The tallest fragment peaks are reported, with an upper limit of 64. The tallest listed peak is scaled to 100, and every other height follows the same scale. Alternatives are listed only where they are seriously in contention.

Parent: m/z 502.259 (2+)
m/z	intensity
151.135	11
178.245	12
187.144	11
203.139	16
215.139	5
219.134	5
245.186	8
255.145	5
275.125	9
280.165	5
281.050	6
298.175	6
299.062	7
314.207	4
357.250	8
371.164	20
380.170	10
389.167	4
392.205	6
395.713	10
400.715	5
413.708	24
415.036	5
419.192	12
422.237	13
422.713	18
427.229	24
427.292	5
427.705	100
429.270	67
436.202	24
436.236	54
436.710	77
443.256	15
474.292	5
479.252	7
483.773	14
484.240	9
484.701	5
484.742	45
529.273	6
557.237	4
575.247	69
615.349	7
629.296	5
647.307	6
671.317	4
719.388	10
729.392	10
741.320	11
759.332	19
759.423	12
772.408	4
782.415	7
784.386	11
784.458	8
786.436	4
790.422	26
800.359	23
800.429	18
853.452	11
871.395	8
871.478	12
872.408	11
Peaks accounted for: {"245.186": "y2", "429.270": "y4", "615.349": "y5", "729.392": "y6", "275.125": "b2", "389.167": "b3", "575.247": "b4", "759.332": "b6", "380.170": "b6^2+", "872.408": "b7", "436.710": "b7^2+", "314.207": "y3-H2O", "557.237": "b4-H2O", "741.320": "b6-H2O", "427.705": "b7-H2O^2+", "280.165": "internal PSL-H2O", "298.175": "internal PSL"}
Interpretation: HHNWPSLL (confidence 0.99)
Chemical formula: C47H66N14O11
Share of listed intensity explained: 42%
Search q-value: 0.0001
Neutral mass: 1002.503 Da
Residues whose order the peaks leave open: P5-S6

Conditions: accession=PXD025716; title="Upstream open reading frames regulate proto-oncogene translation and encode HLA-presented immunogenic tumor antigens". In terms of species, the sample is from Homo sapiens. Experimental condition: material: CD34-enriched hematopoietic progenitor cells from mobilized blood; clinical group: benign (no hematological malignancy); extract: HLA class I peptides (W6/32 immunoaffinity); method: nano-LC-MS/MS, Orbitrap Fusion Lumos, CID, positive. The peptides went into the measurement without being digested by a protease. Which fragmentation method? CID.